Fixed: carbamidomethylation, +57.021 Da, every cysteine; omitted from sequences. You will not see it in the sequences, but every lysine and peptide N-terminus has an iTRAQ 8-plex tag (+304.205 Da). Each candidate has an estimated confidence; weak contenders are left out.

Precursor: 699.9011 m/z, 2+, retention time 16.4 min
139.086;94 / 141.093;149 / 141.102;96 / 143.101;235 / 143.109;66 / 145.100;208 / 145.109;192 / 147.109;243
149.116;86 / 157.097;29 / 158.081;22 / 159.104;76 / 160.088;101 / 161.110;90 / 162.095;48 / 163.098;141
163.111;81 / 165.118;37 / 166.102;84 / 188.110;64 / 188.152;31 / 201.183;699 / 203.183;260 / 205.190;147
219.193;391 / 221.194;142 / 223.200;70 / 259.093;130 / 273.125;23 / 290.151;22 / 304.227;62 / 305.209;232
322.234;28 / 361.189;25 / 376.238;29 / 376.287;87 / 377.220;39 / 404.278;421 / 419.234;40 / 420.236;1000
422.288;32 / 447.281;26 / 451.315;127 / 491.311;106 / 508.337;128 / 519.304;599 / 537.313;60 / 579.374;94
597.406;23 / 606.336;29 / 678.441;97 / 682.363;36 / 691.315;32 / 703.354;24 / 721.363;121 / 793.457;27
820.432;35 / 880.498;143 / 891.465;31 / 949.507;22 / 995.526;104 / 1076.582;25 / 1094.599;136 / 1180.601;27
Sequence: VN[+0.9840]SDVAGK (confidence 99%)
Modified residues: deamidation on N2; Molecular formula: C46[13C]14H103N15[15N]2O20; Precursor error: -7.1 ppm; Bond coverage: 7 of 7; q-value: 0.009; Protein: Cytochrome B6 (MAE_22005, B3DF92); Organism: Microcystis aeruginosa; Precursor neutral mass: 1397.788 Da; Residues the ladder does not order: none
What each peak is: whole tag (305.209); a(1) (376.287); b(1) (404.278); y(1) (451.315); a(2) (491.311); y(2) (508.337); b(2) (519.304); y(3) (579.374); b(3) (606.336); y(4) (678.441); b(4)-18 (703.354); b(4) (721.363); b(5) (820.432); y(6) (880.498); b(6) (891.465); y(7) (995.526)

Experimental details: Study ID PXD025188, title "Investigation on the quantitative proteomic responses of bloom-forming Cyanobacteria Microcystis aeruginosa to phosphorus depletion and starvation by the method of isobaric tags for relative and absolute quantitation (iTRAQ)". organism=Microcystis aeruginosa. Experimental condition: strain: FACHB-905; material: cells; medium: BG-11 with varied phosphorus; time: 7 days; mixed conditions: phosphorus 5.4 mg/L (2 replicates), 0.054 mg/L (3 replicates), 0 mg/L (3 replicates); fraction: SCX fraction 7. Digest: trypsin. Fragmentation: HCD; instrument: Q Exactive HF.